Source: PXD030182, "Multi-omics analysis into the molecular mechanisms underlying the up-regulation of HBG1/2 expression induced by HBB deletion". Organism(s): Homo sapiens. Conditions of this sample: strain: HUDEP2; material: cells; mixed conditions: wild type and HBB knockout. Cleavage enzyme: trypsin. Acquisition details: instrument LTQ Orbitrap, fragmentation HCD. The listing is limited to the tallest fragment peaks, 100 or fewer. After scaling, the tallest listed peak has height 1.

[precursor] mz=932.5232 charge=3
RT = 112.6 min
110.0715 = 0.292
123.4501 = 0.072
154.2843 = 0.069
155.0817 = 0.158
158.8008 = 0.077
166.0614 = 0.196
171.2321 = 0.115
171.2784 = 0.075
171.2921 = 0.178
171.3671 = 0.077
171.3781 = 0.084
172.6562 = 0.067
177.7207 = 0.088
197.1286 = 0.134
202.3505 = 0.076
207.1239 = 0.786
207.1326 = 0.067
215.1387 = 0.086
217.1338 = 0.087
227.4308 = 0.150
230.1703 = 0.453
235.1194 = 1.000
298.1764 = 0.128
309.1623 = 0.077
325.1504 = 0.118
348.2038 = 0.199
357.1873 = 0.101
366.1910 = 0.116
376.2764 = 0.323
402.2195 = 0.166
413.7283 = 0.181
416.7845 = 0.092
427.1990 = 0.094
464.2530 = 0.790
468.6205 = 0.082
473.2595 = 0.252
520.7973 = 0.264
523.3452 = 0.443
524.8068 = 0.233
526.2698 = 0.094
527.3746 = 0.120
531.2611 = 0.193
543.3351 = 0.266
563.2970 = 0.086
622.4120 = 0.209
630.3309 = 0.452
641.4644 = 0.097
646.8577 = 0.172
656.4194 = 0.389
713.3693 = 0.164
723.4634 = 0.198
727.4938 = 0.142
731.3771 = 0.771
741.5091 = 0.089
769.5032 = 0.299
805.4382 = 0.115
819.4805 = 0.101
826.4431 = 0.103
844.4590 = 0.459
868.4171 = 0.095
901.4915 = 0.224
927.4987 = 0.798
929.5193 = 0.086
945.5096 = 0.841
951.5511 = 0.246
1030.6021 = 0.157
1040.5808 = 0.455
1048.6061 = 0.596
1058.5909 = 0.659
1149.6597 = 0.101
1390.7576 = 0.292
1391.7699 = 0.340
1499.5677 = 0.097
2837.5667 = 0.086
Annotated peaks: 110.0715 is immonium H; 155.0817 is int PG; 197.1286 is int TI-H2O; 207.1239 is int PH-CO; 215.1387 is int TI; 230.1703 is tag ion; 235.1194 is int PH; 348.2038 is int LPH; 376.2764 is y1; 402.2195 is b2; 427.1990 is int TPPM; 523.3452 is y2; 524.8068 is y7(2+); 526.2698 is int PPMTV; 531.2611 is b3; 622.4120 is y3; 630.3309 is b4; 646.8577 is b10(2+); 713.3693 is b5-H2O; 723.4634 is y4; 731.3771 is b5; 826.4431 is b6-H2O; 844.4590 is b6; 927.4987 is b7-H2O; 945.5096 is b7; 951.5511 is y6; 1030.6021 is y7-H2O; 1040.5808 is b8-H2O; 1048.6061 is y7; 1058.5909 is b8; 1149.6597 is y8; 1390.7576 is y11; 1391.7699 is y11 isotope
Interpretation: [TMT6plex]-GDEVTITLPHIPGSTPPMTVFK[TMT6plex]
Confidence: 99%
Modified residues: a TMT 6/10/11-plex tag on the N-terminus and a TMT 6/10/11-plex tag on K22; Molecular formula: C122[13C]8H209N27[15N]2O36S; Theoretical neutral mass: 2794.5345 Da; Precursor error: +4.7 ppm; Matched intensity: 66%; Cleavages seen: 16 of 21; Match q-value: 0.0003; From protein: ELL-associated factor 1 (EAF1, Q96JC9); Location: 55-76; Observed mass: 2794.548 Da; Residues the ladder does not order: G1-D2, P9-H10, P12-S14, P17-M18